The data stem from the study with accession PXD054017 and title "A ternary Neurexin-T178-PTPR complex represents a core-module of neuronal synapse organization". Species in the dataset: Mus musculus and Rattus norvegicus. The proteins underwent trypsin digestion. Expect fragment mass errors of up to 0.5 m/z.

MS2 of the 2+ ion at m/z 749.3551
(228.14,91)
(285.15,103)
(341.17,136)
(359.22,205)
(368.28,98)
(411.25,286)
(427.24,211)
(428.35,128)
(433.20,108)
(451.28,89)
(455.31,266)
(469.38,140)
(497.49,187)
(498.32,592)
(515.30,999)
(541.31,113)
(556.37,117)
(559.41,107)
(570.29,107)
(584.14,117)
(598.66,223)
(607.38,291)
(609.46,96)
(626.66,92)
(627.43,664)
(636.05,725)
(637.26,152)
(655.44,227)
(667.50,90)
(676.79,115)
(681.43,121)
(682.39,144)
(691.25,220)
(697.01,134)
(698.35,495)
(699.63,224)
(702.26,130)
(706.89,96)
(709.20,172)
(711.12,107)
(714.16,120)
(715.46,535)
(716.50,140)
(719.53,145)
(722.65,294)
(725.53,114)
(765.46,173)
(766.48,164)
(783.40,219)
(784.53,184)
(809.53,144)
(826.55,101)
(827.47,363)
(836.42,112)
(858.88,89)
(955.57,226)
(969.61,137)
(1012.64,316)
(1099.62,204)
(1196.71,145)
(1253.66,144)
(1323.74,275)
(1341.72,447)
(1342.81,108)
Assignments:
  515.30 y(4)
  715.46 y(6) +AE
  607.38 y(11)²⁺
  636.05 y(12)²⁺ +G
  228.14 b(2) +(+27.99)-AQ
  285.15 b(3) +G
  469.38 b(5) +PS
  783.40 b(8) +GQE
  1323.74 b(13)
  411.25 y(3)-NH3
  698.35 y(6)-NH3
  827.47 y(7)-NH3
  1099.62 y(10)-NH3
  1196.71 y(11)-NH3
  1253.66 y(12)-NH3
  451.28 b(5)-H2O
  765.46 b(8)-H2O
  836.42 b(9)-H2O
  498.32 a(6) or y(4)-NH3
  716.50 y(6) iso1
Likeliest peptide: (+27.99)-AQGPSGQEAESPRR
Est. probability: 0.80
Runners-up: none close